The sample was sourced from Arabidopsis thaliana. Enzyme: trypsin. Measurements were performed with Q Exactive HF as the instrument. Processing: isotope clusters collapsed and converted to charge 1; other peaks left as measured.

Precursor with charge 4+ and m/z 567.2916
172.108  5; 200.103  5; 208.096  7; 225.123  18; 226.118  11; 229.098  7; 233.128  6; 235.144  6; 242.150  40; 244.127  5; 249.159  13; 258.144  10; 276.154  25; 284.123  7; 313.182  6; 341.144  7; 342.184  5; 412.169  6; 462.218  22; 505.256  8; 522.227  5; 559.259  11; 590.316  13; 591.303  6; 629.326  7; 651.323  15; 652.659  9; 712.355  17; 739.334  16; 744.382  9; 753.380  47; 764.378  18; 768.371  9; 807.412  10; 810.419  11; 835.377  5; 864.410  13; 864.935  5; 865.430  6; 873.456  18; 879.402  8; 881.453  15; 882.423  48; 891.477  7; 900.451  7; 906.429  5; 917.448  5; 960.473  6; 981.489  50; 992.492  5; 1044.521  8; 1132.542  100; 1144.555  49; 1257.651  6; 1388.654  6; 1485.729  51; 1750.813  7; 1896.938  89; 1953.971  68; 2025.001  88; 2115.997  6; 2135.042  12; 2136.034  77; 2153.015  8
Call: IQAGPADKPMIYVEYKGEEK [secure, 99%]
Modified residues: none
Theoretical neutral mass: 2265.1351 Da
Precursor error: +1.0 ppm
Share of listed intensity explained: 69%
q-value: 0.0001
Neutral mass: 2265.137 Da
Order not fixed by the main ion series: I1-Q2, G17-E18, E19-K20
Labelled peaks:
172.108  5 [internal QA-CO]; 200.103  5 [internal QA]; 208.096  7 [unknown]; 225.123  18 [b2-NH3]; 226.118  11 [internal AGP]; 229.098  7 [unknown]; 233.128  6 [unknown]; 235.144  6 [unknown]; 242.150  40 [b2]; 244.127  5 [internal DK]; 249.159  13 [unknown]; 258.144  10 [y2-H2O]; 276.154  25 [y2]; 284.123  7 [internal PAD]; 313.182  6 [b3]; 341.144  7 [internal GPAD]; 342.184  5 [internal PMI]; 412.169  6 [unknown]; 462.218  22 [y4]; 505.256  8 [b10 2+]; 522.227  5 [unknown]; 559.259  11 [unknown]; 590.316  13 [y5]; 591.303  6 [unknown]; 629.326  7 [y10 2+]; 651.323  15 [unknown]; 652.659  9 [unknown]; 712.355  17 [unknown]; 739.334  16 [unknown]; 744.382  9 [unknown]; 753.380  47 [y6]; 764.378  18 [unknown]; 768.371  9 [unknown]; 807.412  10 [y13 2+]; 810.419  11 [unknown]; 835.377  5 [unknown]; 864.410  13 [y7-H2O]; 864.935  5 [y14 2+]; 865.430  6 [y14 2+ isotope]; 873.456  18 [unknown]; 879.402  8 [unknown]; 881.453  15 [unknown]; 882.423  48 [y7]; 891.477  7 [unknown]; 900.451  7 [y15 2+]; 906.429  5 [unknown]; 917.448  5 [unknown]; 960.473  6 [unknown]; 981.489  50 [y8]; 992.492  5 [b10-NH3]; 1044.521  8 [unknown]; 1132.542  100 [unknown]; 1144.555  49 [y9]; 1257.651  6 [y10]; 1388.654  6 [y11]; 1485.729  51 [y12]; 1750.813  7 [unknown]; 1896.938  89 [y16]; 1953.971  68 [y17]; 2025.001  88 [y18]; 2115.997  6 [unknown]; 2135.042  12 [y19-H2O]; 2136.034  77 [y19-NH3]; 2153.015  8 [unknown]